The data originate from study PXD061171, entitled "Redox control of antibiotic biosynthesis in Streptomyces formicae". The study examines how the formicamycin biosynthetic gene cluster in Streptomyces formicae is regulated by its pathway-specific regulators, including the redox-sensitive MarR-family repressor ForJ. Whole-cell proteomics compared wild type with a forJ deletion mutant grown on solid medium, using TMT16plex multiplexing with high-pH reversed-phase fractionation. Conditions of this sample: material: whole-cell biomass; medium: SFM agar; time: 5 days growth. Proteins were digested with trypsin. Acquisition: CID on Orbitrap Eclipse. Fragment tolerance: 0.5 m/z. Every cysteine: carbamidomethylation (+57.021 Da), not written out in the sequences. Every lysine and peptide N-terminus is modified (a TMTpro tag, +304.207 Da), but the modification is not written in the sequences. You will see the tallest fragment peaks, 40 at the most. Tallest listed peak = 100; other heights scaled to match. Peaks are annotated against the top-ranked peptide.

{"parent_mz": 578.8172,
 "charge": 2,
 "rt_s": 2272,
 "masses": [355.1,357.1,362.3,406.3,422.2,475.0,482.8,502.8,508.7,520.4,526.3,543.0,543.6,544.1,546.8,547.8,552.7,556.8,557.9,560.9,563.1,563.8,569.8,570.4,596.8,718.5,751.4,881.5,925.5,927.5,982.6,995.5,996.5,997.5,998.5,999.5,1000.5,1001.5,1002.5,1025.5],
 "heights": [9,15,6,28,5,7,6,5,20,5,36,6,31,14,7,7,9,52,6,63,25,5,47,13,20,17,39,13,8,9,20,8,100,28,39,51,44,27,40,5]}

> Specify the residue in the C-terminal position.
Arginine, i.e. R.

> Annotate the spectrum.
751.4 y6; 406.3 b1; 718.5 b4; 881.5 b5; 982.6 b6; 422.2 y3-NH3; 569.8 p-H2O++

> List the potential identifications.
TPSQYTR
Conf.: good, 95%

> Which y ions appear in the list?
y6.